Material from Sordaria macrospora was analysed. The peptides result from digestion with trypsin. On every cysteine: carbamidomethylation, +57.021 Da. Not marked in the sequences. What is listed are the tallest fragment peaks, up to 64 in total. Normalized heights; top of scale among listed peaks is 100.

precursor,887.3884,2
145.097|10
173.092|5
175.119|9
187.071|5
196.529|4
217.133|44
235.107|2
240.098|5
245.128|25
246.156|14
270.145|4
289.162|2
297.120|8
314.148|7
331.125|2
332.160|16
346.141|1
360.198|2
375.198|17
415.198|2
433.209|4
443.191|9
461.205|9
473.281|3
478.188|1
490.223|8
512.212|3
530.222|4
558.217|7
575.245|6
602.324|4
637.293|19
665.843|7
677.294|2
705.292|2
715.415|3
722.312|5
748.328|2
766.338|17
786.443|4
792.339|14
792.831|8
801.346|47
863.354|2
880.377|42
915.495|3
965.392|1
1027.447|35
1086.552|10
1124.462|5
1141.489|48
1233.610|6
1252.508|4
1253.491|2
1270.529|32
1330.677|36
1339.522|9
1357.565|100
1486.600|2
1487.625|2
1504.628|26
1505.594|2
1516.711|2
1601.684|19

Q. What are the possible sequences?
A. TAPFSENFNEFDEAR
Reliability: secure, 99%

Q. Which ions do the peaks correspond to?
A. y11 = 1357.565, y9 = 1141.489, y13++ = 801.346, int PF-CO = 217.133, y7 = 880.377, y8 = 1027.447, y10 = 1270.529, y12 = 1504.628, int PF = 245.128, y5 = 637.293, y13 = 1601.684, y6 = 766.338, y3 = 375.198, int PFS = 332.160, y2 = 246.156, y13-H2O++ = 792.339, a2 = 145.097, int PFSE = 461.205, y1 = 175.119, y13-NH3++ = 792.831, y4 = 490.223, int PFS-H2O = 314.148, int PFSEN = 575.245, y9-NH3 = 1124.462, int PFSENF = 722.312, b2 = 173.092, b3 = 270.145, int FS = 235.107, int SEN = 331.125, y7-NH3 = 863.354, y6-H2O = 748.328
Further peaks fit a co-eluting peptide: EQGEPFGNEALELANR, charge 2, m/z 887.42; its peaks: y2 = 289.162, y3 = 360.198, y4 = 473.281, y5 = 602.324, y7 = 786.443, y10 = 1086.552, y12 = 1330.677